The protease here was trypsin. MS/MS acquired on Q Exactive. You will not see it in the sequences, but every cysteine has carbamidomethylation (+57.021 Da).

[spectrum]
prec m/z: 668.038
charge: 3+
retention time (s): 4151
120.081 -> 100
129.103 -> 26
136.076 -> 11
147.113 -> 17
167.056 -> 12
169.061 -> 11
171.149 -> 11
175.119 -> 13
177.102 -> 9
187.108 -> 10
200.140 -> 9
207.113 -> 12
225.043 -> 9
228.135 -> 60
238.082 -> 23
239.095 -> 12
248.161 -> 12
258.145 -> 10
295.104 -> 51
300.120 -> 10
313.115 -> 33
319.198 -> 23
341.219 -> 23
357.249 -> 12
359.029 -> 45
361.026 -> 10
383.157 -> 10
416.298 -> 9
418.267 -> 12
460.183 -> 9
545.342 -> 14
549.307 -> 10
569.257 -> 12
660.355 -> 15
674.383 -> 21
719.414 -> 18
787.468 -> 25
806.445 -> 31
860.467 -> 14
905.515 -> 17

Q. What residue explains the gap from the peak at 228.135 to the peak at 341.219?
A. Between the peaks lies a gap of 113.084, matching leucine or isoleucine (L/I), for which the residue mass is 113.084.

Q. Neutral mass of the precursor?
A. Neutral mass: 2001.092 Da; formula: (m/z − 1.00728) × 3.

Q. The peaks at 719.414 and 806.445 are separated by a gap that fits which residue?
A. The gap comes to 87.031. The residue that fits is serine (S), residue mass 87.032.

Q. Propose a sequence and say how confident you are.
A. INLAPDSTSVVVSGLMVATK, probability 99%

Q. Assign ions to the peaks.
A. b2 at 228.135 | y8 at 806.445 | y1-18 at 129.103 | y3 at 319.198 | b3 at 341.219 | y7 at 719.414 | y9 at 905.515 | y1 at 147.113 | y2 at 248.161 | y4 at 418.267 | y5 at 549.307 | internal SGL at 258.145 | internal PDS at 300.120 | a2 at 200.140